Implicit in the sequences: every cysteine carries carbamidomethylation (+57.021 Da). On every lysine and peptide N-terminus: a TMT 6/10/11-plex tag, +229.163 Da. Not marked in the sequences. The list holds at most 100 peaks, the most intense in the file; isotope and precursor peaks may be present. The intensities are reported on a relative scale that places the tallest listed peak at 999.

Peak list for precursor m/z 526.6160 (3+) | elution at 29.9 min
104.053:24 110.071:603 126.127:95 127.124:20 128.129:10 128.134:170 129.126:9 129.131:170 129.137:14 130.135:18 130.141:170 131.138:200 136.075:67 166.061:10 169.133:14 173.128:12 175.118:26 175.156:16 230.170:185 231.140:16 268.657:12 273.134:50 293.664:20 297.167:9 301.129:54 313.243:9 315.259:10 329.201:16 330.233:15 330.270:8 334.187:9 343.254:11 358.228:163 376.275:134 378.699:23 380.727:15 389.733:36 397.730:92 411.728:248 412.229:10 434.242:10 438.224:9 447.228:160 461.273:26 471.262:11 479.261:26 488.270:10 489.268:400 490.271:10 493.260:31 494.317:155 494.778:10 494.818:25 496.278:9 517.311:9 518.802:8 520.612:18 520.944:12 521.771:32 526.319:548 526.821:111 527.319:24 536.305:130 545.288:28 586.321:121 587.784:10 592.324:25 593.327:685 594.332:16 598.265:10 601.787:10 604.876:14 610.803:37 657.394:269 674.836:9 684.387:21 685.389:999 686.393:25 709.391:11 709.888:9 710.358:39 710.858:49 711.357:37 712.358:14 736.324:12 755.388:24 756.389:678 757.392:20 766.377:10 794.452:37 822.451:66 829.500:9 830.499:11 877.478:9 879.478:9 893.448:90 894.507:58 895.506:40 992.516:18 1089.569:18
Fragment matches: {"104.053": "Imm-M", "110.071": "Imm-H", "126.127": "tag reporter", "127.124": "tag reporter", "128.129": "tag reporter", "128.134": "tag reporter", "129.126": "tag reporter", "129.131": "tag reporter", "129.137": "tag reporter", "130.135": "tag reporter", "130.141": "tag reporter", "131.138": "tag reporter", "136.075": "Imm-Y", "230.170": "whole tag", "268.657": "y2++", "273.134": "internal-HY-CO", "297.167": "y3++", "301.129": "internal-HY", "330.233": "a1", "334.187": "internal-PVH", "358.228": "b1", "376.275": "y1", "378.699": "y4++", "411.728": "b5++", "412.229": "b5++ 13C", "447.228": "y5++", "461.273": "a2", "471.262": "b2-H2O", "489.268": "b2", "490.271": "b2 13C", "493.260": "b6++", "520.612": "precursor-H2O+++", "520.944": "precursor-H2O+++ 13C", "521.771": "b7++", "536.305": "y2", "545.288": "y7++", "586.321": "b3", "593.327": "y3", "594.332": "y3 13C", "601.787": "b8++", "610.803": "y8++", "657.394": "a4", "685.389": "b4", "686.393": "b4 13C", "756.389": "y4", "757.392": "y4 13C", "794.452": "a5", "822.451": "b5", "893.448": "y5", "992.516": "y6", "1089.569": "y7"}
Possible identities:
#1 QMPVHYGCK (0.99)
Molecular formula: C64[13C]8H114N16[15N]2O17S2 | Monoisotopic mass: 1576.8260 Da | Precursor mass error: +0.1 ppm | Intensity explained: 79% | Backbone bonds with an ion: 8 of 8 | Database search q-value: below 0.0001 | Protein match: 2-oxoisovalerate dehydrogenase subunit alpha (TMEM91, A0ABI7XAC1) | Location: 289-297 | Protein's organism: Felis catus | Observed mass: 1576.826 Da | Residues whose order the peaks leave open: none

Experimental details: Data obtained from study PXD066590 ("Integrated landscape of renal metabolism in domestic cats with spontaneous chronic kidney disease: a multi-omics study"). The sample analysed here came from Felis catus. Experimental condition: material: kidney cortex. Protein digestion was performed with trypsin. Instrument for these spectra: Orbitrap Fusion Lumos.